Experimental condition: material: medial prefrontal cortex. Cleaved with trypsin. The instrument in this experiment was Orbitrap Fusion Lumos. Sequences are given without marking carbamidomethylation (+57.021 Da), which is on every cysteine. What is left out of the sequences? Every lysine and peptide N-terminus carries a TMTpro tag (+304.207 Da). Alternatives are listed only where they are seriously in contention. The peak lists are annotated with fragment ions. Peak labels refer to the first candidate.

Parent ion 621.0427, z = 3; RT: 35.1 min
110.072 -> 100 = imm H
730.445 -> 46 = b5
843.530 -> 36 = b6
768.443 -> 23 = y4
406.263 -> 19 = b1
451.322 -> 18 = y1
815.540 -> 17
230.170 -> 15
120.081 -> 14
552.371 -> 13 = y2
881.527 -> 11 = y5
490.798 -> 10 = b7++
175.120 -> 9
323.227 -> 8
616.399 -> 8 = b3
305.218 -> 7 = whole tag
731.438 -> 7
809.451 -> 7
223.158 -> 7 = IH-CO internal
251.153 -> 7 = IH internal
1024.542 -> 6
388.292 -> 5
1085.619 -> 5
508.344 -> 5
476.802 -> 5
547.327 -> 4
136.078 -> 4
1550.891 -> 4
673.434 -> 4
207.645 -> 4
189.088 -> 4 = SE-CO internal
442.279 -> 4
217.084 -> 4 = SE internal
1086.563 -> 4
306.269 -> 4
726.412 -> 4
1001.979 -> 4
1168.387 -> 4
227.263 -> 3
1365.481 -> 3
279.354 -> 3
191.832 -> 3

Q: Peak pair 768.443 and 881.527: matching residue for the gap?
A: The spacing of 113.084 matches leucine or isoleucine (L/I), whose residue mass is 113.084.

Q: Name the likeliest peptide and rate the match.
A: TPLGGIHLSETK
Certainty: 99%